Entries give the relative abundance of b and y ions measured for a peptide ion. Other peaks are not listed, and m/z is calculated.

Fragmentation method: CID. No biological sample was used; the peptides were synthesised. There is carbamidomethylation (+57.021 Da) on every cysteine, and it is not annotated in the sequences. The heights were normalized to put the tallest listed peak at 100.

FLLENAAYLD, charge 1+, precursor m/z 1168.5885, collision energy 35
m/z 374.244 (1) = b3, m/z 410.192 (1) = y3, m/z 481.229 (1) = y4, m/z 503.286 (3) = b4, m/z 552.266 (1) = y5
m/z 617.329 (6) = b5, m/z 666.309 (7) = y6, m/z 688.366 (8) = b6, m/z 759.404 (22) = b7, m/z 795.352 (4) = y7
m/z 908.436 (8) = y8, m/z 922.467 (80) = b8, m/z 1021.520 (3) = y9, m/z 1035.551 (100) = b9

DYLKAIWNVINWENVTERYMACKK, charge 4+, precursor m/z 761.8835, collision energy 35
m/z 213.110 (1) = y5^3, m/z 218.123 (1) = y3^2, m/z 253.641 (1) = y4^2, m/z 267.465 (1) = y6^3, m/z 275.208 (1) = y2
m/z 279.098 (4) = b2, m/z 296.160 (1) = b5^2, m/z 319.162 (1) = y5^2, m/z 319.498 (1) = y7^3, m/z 362.513 (1) = y8^3
m/z 392.182 (3) = b3, m/z 396.195 (1) = y9^3, m/z 400.693 (1) = y6^2, m/z 429.218 (1) = y10^3, m/z 435.238 (1) = y3
m/z 445.742 (1) = b7^2, m/z 467.232 (1) = y11^3, m/z 478.744 (1) = y7^2, m/z 502.764 (12) = b8^2, m/z 506.276 (1) = y4
m/z 510.246 (1) = y12^3, m/z 520.277 (2) = b4, m/z 543.265 (3) = y8^2, m/z 552.298 (9) = b9^2, m/z 572.273 (4) = y13^3
m/z 591.314 (2) = b5, m/z 593.789 (5) = y9^2, m/z 610.287 (6) = y14^3, m/z 637.316 (1) = y5, m/z 643.323 (3) = y10^2
m/z 647.982 (12) = y15^3, m/z 665.861 (2) = b11^2, m/z 681.005 (6) = y16^3, m/z 700.345 (15) = y11^2, m/z 704.398 (11) = b6
m/z 719.019 (2) = y17^3, m/z 749.052 (3) = b18^3, m/z 800.379 (1) = y6, m/z 803.406 (1) = b19^3, m/z 818.740 (2) = y19^3
m/z 823.422 (1) = b13^2, m/z 842.419 (5) = y20^3, m/z 847.086 (1) = b20^3, m/z 857.906 (54) = y13^2, m/z 870.765 (1) = b21^3
m/z 880.444 (3) = b14^2, m/z 885.117 (8) = y21^3, m/z 890.477 (7) = b7, m/z 914.927 (83) = y14^2, m/z 922.812 (13) = y22^3
m/z 929.978 (1) = b15^2, m/z 956.480 (2) = y7, m/z 966.807 (1) = b23^3, m/z 971.469 (100) = y15^2, m/z 980.502 (1) = b16^2
m/z 1004.520 (22) = b8, m/z 1021.003 (14) = y16^2, m/z 1045.023 (1) = b17^2, m/z 1078.025 (6) = y17^2, m/z 1085.523 (1) = y8
m/z 1103.588 (26) = b9, m/z 1123.074 (1) = b18^2, m/z 1171.064 (1) = y18^2, m/z 1186.571 (1) = y9, m/z 1204.605 (1) = b19^2
m/z 1216.672 (4) = b10, m/z 1227.606 (1) = y19^2, m/z 1263.125 (1) = y20^2, m/z 1270.126 (1) = b20^2, m/z 1285.639 (1) = y10
m/z 1305.644 (1) = b21^2, m/z 1330.715 (2) = b11, m/z 1383.715 (1) = y22^2, m/z 1385.659 (1) = b22^2, m/z 1399.682 (1) = y11
m/z 1516.795 (1) = b12, m/z 1528.725 (1) = y12, m/z 1645.837 (1) = b13, m/z 1959.996 (1) = b16

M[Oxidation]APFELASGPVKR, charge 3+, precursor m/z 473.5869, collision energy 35
m/z 175.119 (1) = y1, m/z 219.080 (14) = b2, m/z 250.171 (1) = y4^2, m/z 278.682 (1) = y5^2, m/z 303.214 (1) = y2
m/z 316.133 (1) = b3, m/z 322.198 (1) = y6^2, m/z 357.716 (3) = y7^2, m/z 414.259 (3) = y8^2, m/z 463.201 (1) = b4
m/z 478.780 (1) = y9^2, m/z 499.335 (1) = y4, m/z 552.314 (6) = y10^2, m/z 556.357 (1) = y5, m/z 592.244 (3) = b5
m/z 600.840 (100) = y11^2, m/z 622.821 (1) = b12^2, m/z 636.359 (9) = y12^2, m/z 643.389 (1) = y6, m/z 705.328 (1) = b6
m/z 714.426 (1) = y7, m/z 776.365 (1) = b7, m/z 827.510 (1) = y8, m/z 863.397 (1) = b8, m/z 956.552 (1) = y9
m/z 1116.539 (1) = b11

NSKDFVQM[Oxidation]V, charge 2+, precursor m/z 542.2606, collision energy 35
m/z 202.082 (5) = b2, m/z 223.106 (8) = b4^2, m/z 265.122 (31) = y2, m/z 330.177 (8) = b3, m/z 346.174 (2) = b6^2
m/z 393.180 (38) = y3, m/z 410.203 (8) = b7^2, m/z 445.204 (7) = b4, m/z 483.721 (100) = b8^2, m/z 485.239 (13) = y8^2
m/z 492.249 (22) = y4, m/z 592.273 (14) = b5, m/z 639.317 (5) = y5, m/z 691.341 (52) = b6, m/z 754.344 (13) = y6
m/z 819.400 (37) = b7, m/z 882.439 (13) = y7, m/z 966.435 (5) = b8, m/z 969.471 (2) = y8

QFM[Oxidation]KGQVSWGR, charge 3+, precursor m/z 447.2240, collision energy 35
m/z 175.119 (3) = y1, m/z 209.614 (2) = y3^2, m/z 232.140 (13) = y2, m/z 253.130 (17) = y4^2, m/z 276.134 (5) = b2
m/z 276.136 (5) = b4^2, m/z 302.664 (12) = y5^2, m/z 304.647 (5) = b5^2, m/z 366.693 (2) = y6^2, m/z 368.676 (6) = b6^2
m/z 395.204 (10) = y7^2, m/z 418.210 (51) = b7^2, m/z 418.220 (51) = y3, m/z 423.170 (4) = b3, m/z 459.251 (25) = y8^2
m/z 505.252 (100) = y4, m/z 532.769 (19) = y9^2, m/z 551.265 (4) = b4, m/z 554.766 (2) = b9^2, m/z 583.277 (2) = b10^2
m/z 604.320 (32) = y5, m/z 606.303 (10) = y10^2, m/z 608.286 (4) = b5, m/z 732.379 (1) = y6, m/z 736.345 (3) = b6
m/z 789.400 (1) = y7, m/z 835.413 (1) = b7, m/z 917.495 (1) = y8, m/z 922.445 (1) = b8

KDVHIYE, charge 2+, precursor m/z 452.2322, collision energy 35
m/z 148.060 (13) = y1, m/z 240.632 (1) = b4^2, m/z 244.129 (2) = b2, m/z 297.174 (6) = b5^2, m/z 311.124 (88) = y2
m/z 343.198 (7) = b3, m/z 378.706 (78) = b6^2, m/z 388.185 (4) = y6^2, m/z 424.208 (11) = y3, m/z 480.257 (25) = b4
m/z 561.267 (11) = y4, m/z 593.341 (100) = b5, m/z 660.335 (4) = y5, m/z 756.404 (33) = b6, m/z 775.362 (18) = y6

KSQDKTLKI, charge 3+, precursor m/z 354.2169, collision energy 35
m/z 132.102 (10) = y1, m/z 172.600 (1) = b3^2, m/z 187.144 (1) = y3^2, m/z 216.134 (2) = b2, m/z 230.114 (1) = b4^2
m/z 237.668 (14) = y4^2, m/z 260.197 (5) = y2, m/z 294.161 (2) = b5^2, m/z 301.715 (19) = y5^2, m/z 344.193 (4) = b3
m/z 344.685 (4) = b6^2, m/z 359.229 (1) = y6^2, m/z 373.281 (8) = y3, m/z 401.227 (3) = b7^2, m/z 423.258 (2) = y7^2
m/z 459.220 (9) = b4, m/z 465.274 (100) = b8^2, m/z 466.774 (72) = y8^2, m/z 474.329 (76) = y4, m/z 587.315 (5) = b5
m/z 602.424 (1) = y5, m/z 688.362 (1) = b6, m/z 717.451 (1) = y6, m/z 801.446 (2) = b7

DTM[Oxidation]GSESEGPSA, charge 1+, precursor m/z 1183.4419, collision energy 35
m/z 364.117 (1) = b3, m/z 421.139 (4) = b4, m/z 460.204 (2) = y5, m/z 508.171 (3) = b5, m/z 547.236 (30) = y6
m/z 637.213 (24) = b6, m/z 676.278 (12) = y7, m/z 724.245 (16) = b7, m/z 763.310 (8) = y8, m/z 820.332 (22) = y9
m/z 853.288 (100) = b8, m/z 910.309 (88) = b9, m/z 967.367 (20) = y10, m/z 1007.362 (5) = b10, m/z 1068.415 (12) = y11
m/z 1094.394 (47) = b11

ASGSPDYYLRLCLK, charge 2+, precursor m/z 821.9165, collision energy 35
m/z 260.197 (3) = y2, m/z 303.130 (5) = b4, m/z 400.183 (1) = b5, m/z 420.228 (6) = y3, m/z 483.284 (1) = y7^2
m/z 515.210 (8) = b6, m/z 533.312 (9) = y4, m/z 555.764 (1) = b10^2, m/z 564.815 (25) = y8^2, m/z 612.306 (2) = b11^2
m/z 622.329 (3) = y9^2, m/z 670.855 (100) = y10^2, m/z 678.273 (4) = b7, m/z 689.413 (23) = y5, m/z 692.322 (3) = b12^2
m/z 742.882 (35) = y12^2, m/z 748.864 (3) = b13^2, m/z 786.398 (13) = y13^2, m/z 802.497 (21) = y6, m/z 841.336 (2) = b8
m/z 954.420 (3) = b9, m/z 965.560 (27) = y7, m/z 1110.521 (14) = b10, m/z 1128.623 (46) = y8, m/z 1223.605 (9) = b11
m/z 1243.650 (8) = y9, m/z 1340.703 (37) = y10, m/z 1383.636 (11) = b12, m/z 1427.735 (1) = y11, m/z 1484.757 (2) = y12
m/z 1496.720 (12) = b13, m/z 1571.789 (1) = y13